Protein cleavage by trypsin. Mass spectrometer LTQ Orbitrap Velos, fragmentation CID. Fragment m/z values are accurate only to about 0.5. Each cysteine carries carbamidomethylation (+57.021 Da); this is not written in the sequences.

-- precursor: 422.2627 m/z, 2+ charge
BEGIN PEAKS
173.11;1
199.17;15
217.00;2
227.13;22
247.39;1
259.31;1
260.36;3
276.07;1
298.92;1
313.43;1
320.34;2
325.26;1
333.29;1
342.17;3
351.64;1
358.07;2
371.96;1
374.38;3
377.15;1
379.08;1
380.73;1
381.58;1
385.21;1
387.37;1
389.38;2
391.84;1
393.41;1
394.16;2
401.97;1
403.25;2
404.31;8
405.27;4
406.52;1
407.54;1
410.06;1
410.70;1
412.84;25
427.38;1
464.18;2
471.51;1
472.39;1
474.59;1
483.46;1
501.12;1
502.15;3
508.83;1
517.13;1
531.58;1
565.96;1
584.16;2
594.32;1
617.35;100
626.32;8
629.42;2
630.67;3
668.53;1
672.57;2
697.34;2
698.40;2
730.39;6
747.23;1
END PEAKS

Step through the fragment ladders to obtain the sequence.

The precursor ion at m/z 422.2627 carries charge 2+, so its neutral mass is 842.511 Da.

Stepping through the y ions from the C-terminus, beginning from water plus a proton (19.018):
y? 389.38: +370.36 = a gap that this step does not resolve
y? 502.15: +112.77 = L/I
y? 617.35: +115.20 = D
y? 730.39: +113.04 = L/I
Last y -> MH+ (whole peptide): 113.13 = L/I

b series from the N-terminal end, starting value H+ (1.007):
b2 227.13: +226.12 = perhaps E + P, or L/I + L/I (order unknown)
b3 342.17: +115.04 = D
b5 584.16: +241.99 = perhaps E + L/I, or K/Q + N (order unknown)
b6 697.34: +113.18 = L/I
Spacing between the final b ion and MH+ minus water: 128.17 = K/Q

Across the two ladders, b 584.16 to the complement of y 389.38: 129.01 = E

Calculated mass 842.511 Da; matched peptide LLDIELK. These steps cannot tell L from I or K from Q.

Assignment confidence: firm
Annotation: y3 389.38, y4 502.15, y5 617.35, y6 730.39, b2 227.13, b3 342.17, b5 584.16, b6 697.34, a2 199.17